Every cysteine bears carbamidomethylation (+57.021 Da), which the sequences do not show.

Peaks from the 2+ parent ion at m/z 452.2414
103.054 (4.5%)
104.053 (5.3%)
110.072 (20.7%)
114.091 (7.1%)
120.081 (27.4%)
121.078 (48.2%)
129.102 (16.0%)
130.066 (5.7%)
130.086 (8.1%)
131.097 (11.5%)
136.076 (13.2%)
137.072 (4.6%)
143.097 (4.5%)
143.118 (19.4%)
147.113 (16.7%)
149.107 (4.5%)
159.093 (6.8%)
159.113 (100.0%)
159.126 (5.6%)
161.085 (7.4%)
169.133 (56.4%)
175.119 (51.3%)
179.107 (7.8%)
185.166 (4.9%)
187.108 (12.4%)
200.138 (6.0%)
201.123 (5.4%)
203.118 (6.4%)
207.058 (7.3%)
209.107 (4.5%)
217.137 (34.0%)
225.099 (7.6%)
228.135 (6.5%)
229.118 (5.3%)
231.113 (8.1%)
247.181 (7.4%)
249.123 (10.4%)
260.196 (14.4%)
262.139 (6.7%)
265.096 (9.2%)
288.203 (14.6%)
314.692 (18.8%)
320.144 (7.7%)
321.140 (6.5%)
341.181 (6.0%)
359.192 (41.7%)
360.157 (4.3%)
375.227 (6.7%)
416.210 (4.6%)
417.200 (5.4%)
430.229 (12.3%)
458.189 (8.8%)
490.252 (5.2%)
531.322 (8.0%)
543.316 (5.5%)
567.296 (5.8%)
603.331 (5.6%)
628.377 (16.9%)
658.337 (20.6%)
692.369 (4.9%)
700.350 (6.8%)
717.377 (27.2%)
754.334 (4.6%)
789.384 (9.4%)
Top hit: SVNLDDLK
Conf.: 99%
Precursor error: -2.9 ppm | Bond coverage: 6 of 7 | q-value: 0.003 | From protein: Glycolipid transfer protein domain-containing protein (LOC112294806, A9SNR1) | Protein's organism: Physcomitrium patens
Ion assignments:
103.054 (4.5%) "none"
104.053 (5.3%) "none"
110.072 (20.7%) "none"
114.091 (7.1%) "none"
120.081 (27.4%) "none"
121.078 (48.2%) "none"
129.102 (16.0%) "y1-18"
130.066 (5.7%) "none"
130.086 (8.1%) "y1-17"
131.097 (11.5%) "none"
136.076 (13.2%) "none"
137.072 (4.6%) "none"
143.097 (4.5%) "none"
143.118 (19.4%) "none"
147.113 (16.7%) "y1"
149.107 (4.5%) "none"
159.093 (6.8%) "none"
159.113 (100.0%) "a2"
159.126 (5.6%) "none"
161.085 (7.4%) "none"
169.133 (56.4%) "none"
175.119 (51.3%) "none"
179.107 (7.8%) "none"
185.166 (4.9%) "none"
187.108 (12.4%) "b2"
200.138 (6.0%) "none"
201.123 (5.4%) "none"
203.118 (6.4%) "none"
207.058 (7.3%) "none"
209.107 (4.5%) "none"
217.137 (34.0%) "none"
225.099 (7.6%) "none"
228.135 (6.5%) "none"
229.118 (5.3%) "none"
231.113 (8.1%) "none"
247.181 (7.4%) "none"
249.123 (10.4%) "none"
260.196 (14.4%) "y2"
262.139 (6.7%) "none"
265.096 (9.2%) "none"
288.203 (14.6%) "none"
314.692 (18.8%) "none"
320.144 (7.7%) "none"
321.140 (6.5%) "none"
341.181 (6.0%) "none"
359.192 (41.7%) "y6(2+)"
360.157 (4.3%) "none"
375.227 (6.7%) "y3"
416.210 (4.6%) "none"
417.200 (5.4%) "none"
430.229 (12.3%) "none"
458.189 (8.8%) "internal NLDD"
490.252 (5.2%) "y4"
531.322 (8.0%) "none"
543.316 (5.5%) "none"
567.296 (5.8%) "none"
603.331 (5.6%) "y5"
628.377 (16.9%) "none"
658.337 (20.6%) "none"
692.369 (4.9%) "none"
700.350 (6.8%) "y6-17"
717.377 (27.2%) "y6"
754.334 (4.6%) "none"
789.384 (9.4%) "none"
Further peaks fit a co-eluting peptide: LMDLAPDK, charge 2, m/z 451.74; its peaks: y2 262.14, b3 360.16, y4 430.23, y5 543.32, y6 658.34, y7 789.38

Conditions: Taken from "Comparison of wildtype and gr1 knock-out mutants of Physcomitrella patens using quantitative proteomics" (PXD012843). Sampled organism(s): Physcomitrium patens. The proteins were cleaved with trypsin. Note that the data were acquired on Q Exactive with HCD fragmentation.